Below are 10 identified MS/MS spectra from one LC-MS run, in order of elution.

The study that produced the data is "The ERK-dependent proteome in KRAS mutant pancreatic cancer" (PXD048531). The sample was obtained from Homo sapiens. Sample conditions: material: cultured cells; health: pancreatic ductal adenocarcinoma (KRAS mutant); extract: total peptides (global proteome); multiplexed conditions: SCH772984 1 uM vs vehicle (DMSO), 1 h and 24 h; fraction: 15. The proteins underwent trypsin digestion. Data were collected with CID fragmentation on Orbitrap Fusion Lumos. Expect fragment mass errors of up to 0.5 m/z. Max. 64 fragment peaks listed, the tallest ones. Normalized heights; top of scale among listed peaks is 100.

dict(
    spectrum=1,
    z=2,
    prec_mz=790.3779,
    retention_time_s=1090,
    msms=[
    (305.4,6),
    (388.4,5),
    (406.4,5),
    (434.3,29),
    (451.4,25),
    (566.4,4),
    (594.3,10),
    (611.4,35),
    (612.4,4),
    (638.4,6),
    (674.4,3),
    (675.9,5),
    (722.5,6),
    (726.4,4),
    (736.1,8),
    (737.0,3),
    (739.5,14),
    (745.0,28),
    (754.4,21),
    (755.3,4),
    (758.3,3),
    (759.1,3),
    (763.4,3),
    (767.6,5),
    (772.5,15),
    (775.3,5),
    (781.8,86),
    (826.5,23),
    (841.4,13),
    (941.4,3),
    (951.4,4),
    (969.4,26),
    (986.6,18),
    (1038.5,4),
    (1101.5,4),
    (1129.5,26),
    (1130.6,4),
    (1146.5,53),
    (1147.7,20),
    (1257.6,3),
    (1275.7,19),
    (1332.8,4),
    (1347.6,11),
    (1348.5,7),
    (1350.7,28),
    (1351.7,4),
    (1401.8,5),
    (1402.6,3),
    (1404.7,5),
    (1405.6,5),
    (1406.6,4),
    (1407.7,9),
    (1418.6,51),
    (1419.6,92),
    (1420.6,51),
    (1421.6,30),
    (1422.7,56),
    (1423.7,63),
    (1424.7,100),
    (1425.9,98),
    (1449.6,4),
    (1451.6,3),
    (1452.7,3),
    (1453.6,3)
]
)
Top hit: (tmtpro)-EC(cam)C(cam)SQC(cam)K(tmtpro)
Probability correct: 0.99
Next best: none
Matched intensity: 37%
Protein: Ubiquitin carboxyl-terminal hydrolase 48 (USP48, Q86UV5)
Ions assigned:
* 406.4 = a1
* 434.3 = b1
* 451.4 = y1
* 566.4 = a2
* 594.3 = b2
* 611.4 = y2
* 612.4 = y2 13C
* 722.5 = y3-NH3
* 726.4 = a3
* 739.5 = y3
* 754.4 = b3
* 755.3 = b3 13C
* 781.8 = precursor-H2O^2
* 826.5 = y4
* 841.4 = b4
* 941.4 = a5
* 951.4 = b5-H2O
* 969.4 = b5
* 986.6 = y5
* 1101.5 = a6
* 1129.5 = b6
* 1130.6 = b6 13C
* 1146.5 = y6
* 1147.7 = y6 13C

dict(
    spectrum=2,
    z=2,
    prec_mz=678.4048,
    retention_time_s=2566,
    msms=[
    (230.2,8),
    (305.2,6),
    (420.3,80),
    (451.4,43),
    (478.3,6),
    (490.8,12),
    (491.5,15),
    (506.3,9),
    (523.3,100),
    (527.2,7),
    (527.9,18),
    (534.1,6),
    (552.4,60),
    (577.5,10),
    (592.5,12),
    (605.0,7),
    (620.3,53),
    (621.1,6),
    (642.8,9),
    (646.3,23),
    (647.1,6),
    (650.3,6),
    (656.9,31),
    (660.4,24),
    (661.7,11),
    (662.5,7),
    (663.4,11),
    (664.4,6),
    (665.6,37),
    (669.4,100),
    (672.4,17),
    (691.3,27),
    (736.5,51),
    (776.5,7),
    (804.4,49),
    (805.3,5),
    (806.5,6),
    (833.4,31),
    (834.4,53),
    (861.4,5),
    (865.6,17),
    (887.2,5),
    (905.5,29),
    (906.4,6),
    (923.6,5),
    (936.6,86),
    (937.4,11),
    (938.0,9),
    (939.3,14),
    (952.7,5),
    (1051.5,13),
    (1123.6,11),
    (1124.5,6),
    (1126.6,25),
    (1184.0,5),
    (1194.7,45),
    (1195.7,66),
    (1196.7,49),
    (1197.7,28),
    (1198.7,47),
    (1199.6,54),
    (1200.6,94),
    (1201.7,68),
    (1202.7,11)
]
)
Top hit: (tmtpro)-DAEALTK(tmtpro)
Probability correct: 0.99
Next best: none
Matched intensity: 40%
Protein: Cleavage and polyadenylation specificity factor subunit 1 (CPSF1, Q10570)
Ions assigned:
* 420.3 = b1
* 451.4 = y1
* 552.4 = y2
* 620.3 = b3
* 621.1 = b3 13C
* 663.4 = a4
* 665.6 = y3
* 669.4 = precursor-H2O^2
* 691.3 = b4
* 736.5 = y4
* 776.5 = a5
* 804.4 = b5
* 805.3 = b5 13C
* 865.6 = y5
* 905.5 = b6
* 906.4 = b6 13C
* 936.6 = y6
* 937.4 = y6 13C

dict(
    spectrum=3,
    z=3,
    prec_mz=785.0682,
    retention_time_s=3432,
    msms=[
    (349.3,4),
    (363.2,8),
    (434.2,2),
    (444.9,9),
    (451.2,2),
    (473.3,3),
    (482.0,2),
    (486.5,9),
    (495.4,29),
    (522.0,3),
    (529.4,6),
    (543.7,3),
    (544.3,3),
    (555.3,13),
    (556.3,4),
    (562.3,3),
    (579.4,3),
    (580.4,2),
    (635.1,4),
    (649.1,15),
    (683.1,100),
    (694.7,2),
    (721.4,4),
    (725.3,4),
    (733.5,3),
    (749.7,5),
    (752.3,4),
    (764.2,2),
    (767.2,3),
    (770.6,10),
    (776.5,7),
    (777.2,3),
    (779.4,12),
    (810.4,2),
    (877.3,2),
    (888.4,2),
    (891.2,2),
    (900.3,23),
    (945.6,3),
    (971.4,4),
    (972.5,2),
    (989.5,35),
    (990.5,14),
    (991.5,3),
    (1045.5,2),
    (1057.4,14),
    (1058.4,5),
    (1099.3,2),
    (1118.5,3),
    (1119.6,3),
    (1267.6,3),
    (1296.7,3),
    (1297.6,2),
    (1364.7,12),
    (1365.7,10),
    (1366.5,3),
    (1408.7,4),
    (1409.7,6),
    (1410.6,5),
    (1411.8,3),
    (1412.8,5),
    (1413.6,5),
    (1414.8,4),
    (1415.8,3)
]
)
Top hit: (tmtpro)-EGPHYTPPIPNYQPPEGR
Probability correct: 0.90
Next best: none
Matched intensity: 71%
Protein: Large ribosomal subunit protein mL40 (MRPL40, Q9NQ50)
Ions assigned:
* 363.2 = b4^2
* 434.2 = b1
* 444.9 = b5^2
* 473.3 = b2-H2O
* 486.5 = b6-H2O^2
* 495.4 = b6^2
* 529.4 = y9^2
* 555.3 = y5
* 556.3 = y5 13C
* 649.1 = b9^2
* 683.1 = y12^2
* 725.3 = b4
* 733.5 = y13^2
* 779.4 = precursor-H2O^3
* 888.4 = b5
* 900.3 = b13^2
* 989.5 = b6
* 990.5 = b6 13C
* 1057.4 = y9
* 1058.4 = y9 13C
* 1267.6 = y11
* 1296.7 = b9
* 1297.6 = b9 13C
* 1364.7 = y12
* 1365.7 = y12 13C

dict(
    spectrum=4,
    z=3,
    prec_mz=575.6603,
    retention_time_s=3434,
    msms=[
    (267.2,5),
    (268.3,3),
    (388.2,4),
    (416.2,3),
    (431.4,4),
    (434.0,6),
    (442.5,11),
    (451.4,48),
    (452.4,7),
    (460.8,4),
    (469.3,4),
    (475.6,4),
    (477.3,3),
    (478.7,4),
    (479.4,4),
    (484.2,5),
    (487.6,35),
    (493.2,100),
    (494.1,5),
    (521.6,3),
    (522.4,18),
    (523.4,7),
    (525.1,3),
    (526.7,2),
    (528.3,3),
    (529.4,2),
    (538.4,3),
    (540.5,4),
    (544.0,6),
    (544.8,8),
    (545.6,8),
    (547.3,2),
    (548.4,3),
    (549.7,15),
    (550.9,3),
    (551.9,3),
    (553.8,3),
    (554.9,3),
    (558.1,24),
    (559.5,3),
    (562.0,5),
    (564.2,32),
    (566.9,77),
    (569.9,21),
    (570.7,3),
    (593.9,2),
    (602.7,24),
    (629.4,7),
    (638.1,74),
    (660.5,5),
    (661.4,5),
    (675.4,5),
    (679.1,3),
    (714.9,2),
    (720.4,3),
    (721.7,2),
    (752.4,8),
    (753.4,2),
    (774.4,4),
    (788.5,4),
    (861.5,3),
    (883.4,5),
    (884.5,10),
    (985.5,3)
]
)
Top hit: (tmtpro)-ELLQNADDAK(tmtpro)
Probability correct: 0.99
Next best: none
Matched intensity: 40%
Protein: Sacsin (SACS, Q9NZJ4)
Ions assigned:
* 451.4 = y1
* 452.4 = y1 13C
* 469.3 = y6^2
* 487.6 = b6^2
* 522.4 = y2
* 523.4 = y2 13C
* 544.8 = b7^2
* 547.3 = b2
* 569.9 = precursor-H2O^3
* 602.7 = b8^2
* 638.1 = b9^2
* 660.5 = b3
* 752.4 = y4
* 753.4 = y4 13C
* 788.5 = b4
* 884.5 = b5-H2O

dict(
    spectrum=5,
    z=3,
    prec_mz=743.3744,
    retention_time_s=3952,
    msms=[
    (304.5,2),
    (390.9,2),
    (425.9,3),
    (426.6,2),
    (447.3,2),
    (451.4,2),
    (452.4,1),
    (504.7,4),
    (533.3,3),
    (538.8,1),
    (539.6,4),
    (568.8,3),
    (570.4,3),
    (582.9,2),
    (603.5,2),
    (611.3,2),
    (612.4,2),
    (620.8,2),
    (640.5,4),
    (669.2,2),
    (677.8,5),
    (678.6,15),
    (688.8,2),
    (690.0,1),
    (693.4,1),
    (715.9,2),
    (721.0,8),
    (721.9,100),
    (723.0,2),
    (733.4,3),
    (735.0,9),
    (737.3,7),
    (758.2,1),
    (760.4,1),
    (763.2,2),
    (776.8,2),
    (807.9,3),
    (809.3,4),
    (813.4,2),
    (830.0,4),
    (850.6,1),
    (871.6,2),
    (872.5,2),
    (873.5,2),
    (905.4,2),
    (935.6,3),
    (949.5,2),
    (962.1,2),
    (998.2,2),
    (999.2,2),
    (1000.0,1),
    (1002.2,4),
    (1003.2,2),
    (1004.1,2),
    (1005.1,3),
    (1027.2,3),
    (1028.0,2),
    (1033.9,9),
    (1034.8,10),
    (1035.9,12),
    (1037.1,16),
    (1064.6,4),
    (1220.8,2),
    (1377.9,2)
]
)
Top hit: (tmtpro)-QHPLLDGVDGEC(cam)PFPSR
Probability correct: 0.90
Next best: none
Matched intensity: 11%
Protein: DISP complex protein LRCH3 (LRCH3, Q96II8)
Ions assigned:
* 390.9 = b4^2
* 504.7 = b6^2
* 570.4 = b2
* 640.5 = b9^2
* 715.9 = y13-H2O^2
* 733.4 = b11^2
* 813.4 = b12^2
* 830.0 = y15^2
* 935.6 = b14^2
* 949.5 = y8
* 1064.6 = y9

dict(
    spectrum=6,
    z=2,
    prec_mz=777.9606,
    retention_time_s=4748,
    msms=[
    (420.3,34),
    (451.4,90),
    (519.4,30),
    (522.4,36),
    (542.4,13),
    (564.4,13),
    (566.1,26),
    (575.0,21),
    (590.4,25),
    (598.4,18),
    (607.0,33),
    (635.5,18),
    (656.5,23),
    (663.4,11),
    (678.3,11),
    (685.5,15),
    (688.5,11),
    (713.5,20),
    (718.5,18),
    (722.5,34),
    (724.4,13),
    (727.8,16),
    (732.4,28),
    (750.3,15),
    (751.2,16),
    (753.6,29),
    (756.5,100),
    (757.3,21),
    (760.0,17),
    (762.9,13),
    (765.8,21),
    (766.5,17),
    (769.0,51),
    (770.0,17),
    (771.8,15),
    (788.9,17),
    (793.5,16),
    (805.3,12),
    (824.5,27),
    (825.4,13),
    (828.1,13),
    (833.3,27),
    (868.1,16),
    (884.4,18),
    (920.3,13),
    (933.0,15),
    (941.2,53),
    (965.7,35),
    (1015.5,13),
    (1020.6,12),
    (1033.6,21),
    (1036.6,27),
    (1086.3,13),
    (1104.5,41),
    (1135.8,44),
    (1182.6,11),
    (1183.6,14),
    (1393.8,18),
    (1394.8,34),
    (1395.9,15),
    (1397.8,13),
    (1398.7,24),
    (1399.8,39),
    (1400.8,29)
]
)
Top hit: (tmtpro)-DVAGWSLAK(tmtpro)
Probability correct: 0.99
Next best: none
Matched intensity: 34%
Protein: Microtubule cross-linking factor 2 (MTCL2, O94964)
Ions assigned:
* 420.3 = b1
* 451.4 = y1
* 519.4 = b2
* 522.4 = y2
* 590.4 = b3
* 635.5 = y3
* 722.5 = y4
* 769.0 = precursor-H2O^2
* 833.3 = b5
* 965.7 = y6
* 1015.5 = b7-H2O
* 1033.6 = b7
* 1036.6 = y7
* 1104.5 = b8
* 1135.8 = y8

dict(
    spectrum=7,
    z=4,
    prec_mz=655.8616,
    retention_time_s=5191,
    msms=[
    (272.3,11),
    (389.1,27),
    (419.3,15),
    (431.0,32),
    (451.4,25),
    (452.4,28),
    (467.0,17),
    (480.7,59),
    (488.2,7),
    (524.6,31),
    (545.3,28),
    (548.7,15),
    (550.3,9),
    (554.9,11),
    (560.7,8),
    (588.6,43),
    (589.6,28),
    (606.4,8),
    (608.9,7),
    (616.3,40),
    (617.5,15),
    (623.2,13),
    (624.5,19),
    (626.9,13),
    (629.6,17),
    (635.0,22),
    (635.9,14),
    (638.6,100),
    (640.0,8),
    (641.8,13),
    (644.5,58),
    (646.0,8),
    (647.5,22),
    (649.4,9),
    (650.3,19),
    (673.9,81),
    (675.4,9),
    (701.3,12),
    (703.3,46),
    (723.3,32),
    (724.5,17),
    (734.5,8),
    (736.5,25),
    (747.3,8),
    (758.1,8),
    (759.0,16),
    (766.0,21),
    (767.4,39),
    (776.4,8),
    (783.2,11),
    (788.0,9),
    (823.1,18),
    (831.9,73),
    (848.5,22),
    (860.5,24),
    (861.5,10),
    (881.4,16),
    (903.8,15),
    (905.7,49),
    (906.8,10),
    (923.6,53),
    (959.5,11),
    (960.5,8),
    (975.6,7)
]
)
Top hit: (tmtpro)-LAGQWVEQEVEDRPEVK(tmtpro)
Probability correct: 0.99
Next best: none
Matched intensity: 34%
Protein: Box C/D snoRNA protein 1 (ZNHIT6, Q9NWK9)
Ions assigned:
* 451.4 = y1
* 467.0 = y5^2
* 524.6 = y6^2
* 550.3 = y2
* 554.9 = y11^3
* 608.9 = b8^2
* 638.6 = y8^2
* 673.9 = b9^2
* 703.3 = y9^2
* 723.3 = b10^2
* 758.1 = y10-H2O^2
* 776.4 = y4
* 831.9 = y11^2
* 860.5 = b5
* 861.5 = b5 13C
* 959.5 = b6
* 960.5 = b6 13C

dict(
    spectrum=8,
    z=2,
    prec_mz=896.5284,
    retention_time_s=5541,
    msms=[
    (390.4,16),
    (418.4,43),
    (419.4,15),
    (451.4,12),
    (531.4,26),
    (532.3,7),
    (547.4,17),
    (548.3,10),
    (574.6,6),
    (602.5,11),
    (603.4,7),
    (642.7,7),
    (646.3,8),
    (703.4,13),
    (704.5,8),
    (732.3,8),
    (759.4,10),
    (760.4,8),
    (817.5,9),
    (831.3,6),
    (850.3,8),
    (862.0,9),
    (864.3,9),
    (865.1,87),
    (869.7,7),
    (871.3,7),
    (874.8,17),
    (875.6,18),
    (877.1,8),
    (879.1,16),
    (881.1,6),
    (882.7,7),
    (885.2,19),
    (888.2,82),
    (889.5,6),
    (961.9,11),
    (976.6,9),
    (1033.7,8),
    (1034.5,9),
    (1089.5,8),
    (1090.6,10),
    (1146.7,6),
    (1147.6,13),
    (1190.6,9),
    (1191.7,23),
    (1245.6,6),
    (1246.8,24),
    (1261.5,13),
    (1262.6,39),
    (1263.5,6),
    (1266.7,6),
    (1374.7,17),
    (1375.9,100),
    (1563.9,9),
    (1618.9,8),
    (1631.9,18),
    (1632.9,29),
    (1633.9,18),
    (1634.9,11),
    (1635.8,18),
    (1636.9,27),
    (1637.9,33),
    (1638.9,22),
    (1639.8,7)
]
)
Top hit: (tmtpro)-ILATNSELVGTLTR
Probability correct: 0.99
Next best: none
Matched intensity: 24%
Protein: Transcription initiation factor TFIID subunit 4 (TAF4, O00268)
Ions assigned:
* 390.4 = a1
* 418.4 = b1
* 419.4 = b1 13C
* 531.4 = b2
* 532.3 = b2 13C
* 547.4 = y5
* 574.6 = a3
* 602.5 = b3
* 646.3 = y6
* 703.4 = b4
* 759.4 = y7
* 817.5 = b5
* 871.3 = y8-NH3
* 1033.7 = b7
* 1089.5 = y10
* 1146.7 = b8
* 1190.6 = y11
* 1245.6 = b9
* 1261.5 = y12
* 1374.7 = y13

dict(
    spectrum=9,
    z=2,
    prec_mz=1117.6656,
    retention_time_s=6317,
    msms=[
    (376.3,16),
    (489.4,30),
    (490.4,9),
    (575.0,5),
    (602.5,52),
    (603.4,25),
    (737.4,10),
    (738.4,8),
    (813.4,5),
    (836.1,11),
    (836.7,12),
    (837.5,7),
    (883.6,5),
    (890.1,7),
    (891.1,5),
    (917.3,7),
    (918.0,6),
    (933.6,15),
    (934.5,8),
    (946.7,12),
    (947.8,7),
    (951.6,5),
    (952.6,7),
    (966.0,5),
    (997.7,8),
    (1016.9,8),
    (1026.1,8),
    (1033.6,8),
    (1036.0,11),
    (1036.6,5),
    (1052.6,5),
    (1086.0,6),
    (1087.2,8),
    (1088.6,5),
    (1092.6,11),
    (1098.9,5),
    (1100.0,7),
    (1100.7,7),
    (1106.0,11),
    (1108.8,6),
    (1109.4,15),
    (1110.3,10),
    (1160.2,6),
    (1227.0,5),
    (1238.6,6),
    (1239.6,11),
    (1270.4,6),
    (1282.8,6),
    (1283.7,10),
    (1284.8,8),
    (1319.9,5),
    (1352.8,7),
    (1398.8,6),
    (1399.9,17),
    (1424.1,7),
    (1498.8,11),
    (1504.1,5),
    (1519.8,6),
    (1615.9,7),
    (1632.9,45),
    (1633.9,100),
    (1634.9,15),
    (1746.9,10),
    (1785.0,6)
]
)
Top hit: (tmtpro)-ALIPLALEGTDVGQTK(tmtpro)
Probability correct: 0.99
Next best: none
Matched intensity: 38%
Protein: Protein unc-45 homolog A (UNC45A, Q9H3U1)
Ions assigned:
* 376.3 = b1
* 489.4 = b2
* 490.4 = b2 13C
* 602.5 = b3
* 603.4 = b3 13C
* 737.4 = y4
* 836.7 = y5
* 883.6 = b6
* 933.6 = y6-H2O
* 951.6 = y6
* 1052.6 = y7
* 1092.6 = y8-NH3
* 1238.6 = y9
* 1283.7 = b10
* 1284.8 = b10 13C
* 1398.8 = b11
* 1615.9 = y13-NH3
* 1632.9 = y13

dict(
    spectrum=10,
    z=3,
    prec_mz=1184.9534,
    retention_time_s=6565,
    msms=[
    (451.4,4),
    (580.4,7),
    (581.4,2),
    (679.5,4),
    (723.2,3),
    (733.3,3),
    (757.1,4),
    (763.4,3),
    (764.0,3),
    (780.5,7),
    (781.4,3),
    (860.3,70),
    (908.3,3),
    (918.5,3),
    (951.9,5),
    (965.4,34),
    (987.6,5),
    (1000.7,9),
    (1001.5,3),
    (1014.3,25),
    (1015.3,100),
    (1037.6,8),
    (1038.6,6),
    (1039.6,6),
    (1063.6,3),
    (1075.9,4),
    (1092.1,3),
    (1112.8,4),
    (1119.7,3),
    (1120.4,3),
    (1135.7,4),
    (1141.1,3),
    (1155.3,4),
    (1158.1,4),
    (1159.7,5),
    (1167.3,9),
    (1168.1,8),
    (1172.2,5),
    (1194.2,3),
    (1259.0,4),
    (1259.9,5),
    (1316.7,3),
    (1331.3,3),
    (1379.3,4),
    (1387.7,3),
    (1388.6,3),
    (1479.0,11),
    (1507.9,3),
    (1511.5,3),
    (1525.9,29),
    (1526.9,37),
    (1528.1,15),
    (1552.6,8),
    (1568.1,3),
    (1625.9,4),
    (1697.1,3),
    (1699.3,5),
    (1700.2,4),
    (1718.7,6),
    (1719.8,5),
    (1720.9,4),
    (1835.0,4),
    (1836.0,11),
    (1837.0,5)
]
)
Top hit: (tmtpro)-DISILQC(cam)HGDC(cam)DPLVPLMFGSLTVEK(tmtpro)
Probability correct: 0.90
Next best: none
Matched intensity: 42%
Protein: Acyl-protein thioesterase 1 (LYPLA1, O75608)
Ions assigned:
* 451.4 = y1
* 580.4 = y2
* 581.4 = y2 13C
* 679.5 = y3
* 733.3 = b4
* 780.5 = y4
* 781.4 = y4 13C
* 860.3 = b12^2 or y20^3
* 908.3 = b13^2
* 965.4 = b14^2
* 1014.3 = b15^2
* 1037.6 = y7
* 1038.6 = y7 13C
* 1119.7 = b17^2
* 1479.0 = b24-NH3^2
* 1507.9 = y11-H2O
* 1525.9 = y11
* 1718.7 = b12
* 1719.8 = b12 13C
* 1835.0 = y14